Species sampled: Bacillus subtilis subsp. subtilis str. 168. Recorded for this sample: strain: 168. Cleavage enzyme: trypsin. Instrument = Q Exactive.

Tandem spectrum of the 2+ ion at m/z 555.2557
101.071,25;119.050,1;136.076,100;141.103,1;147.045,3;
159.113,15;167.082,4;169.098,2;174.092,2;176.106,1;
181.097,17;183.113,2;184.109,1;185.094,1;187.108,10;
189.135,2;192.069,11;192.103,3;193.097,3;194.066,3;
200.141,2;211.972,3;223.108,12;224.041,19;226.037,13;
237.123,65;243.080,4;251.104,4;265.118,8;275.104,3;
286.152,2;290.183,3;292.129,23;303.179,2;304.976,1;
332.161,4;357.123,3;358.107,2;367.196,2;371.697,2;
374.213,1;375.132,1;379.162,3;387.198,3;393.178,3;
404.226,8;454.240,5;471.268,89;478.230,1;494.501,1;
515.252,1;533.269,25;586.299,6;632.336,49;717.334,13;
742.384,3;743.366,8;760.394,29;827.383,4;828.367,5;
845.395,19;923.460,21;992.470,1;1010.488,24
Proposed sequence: TYQMDPANR(+14.02) (90%)
Mods: methylation on R9
Chemical formula: C46H72N14O16S
Mass error: -0.3 ppm
Backbone bonds with an ion: 7 of 8
Organism: Bacillus subtilis
Precursor neutral mass: 1108.497 Da
Ions assigned: Imm-Q 101.07 | Imm-Y 136.08 | PA-CO internal 141.10 | PA internal 169.10 | y1 189.14 | a2 237.12 | b2 265.12 | y2-NH3 286.15 | YQ internal 292.13 | y2 303.18 | y3 374.21 | QMD internal 375.13 | b3 393.18 | y4-NH3 454.24 | y4 471.27 | y5 586.30 | y6 717.33 | y7-H2O 827.38 | y7-NH3 828.37 | y7 845.40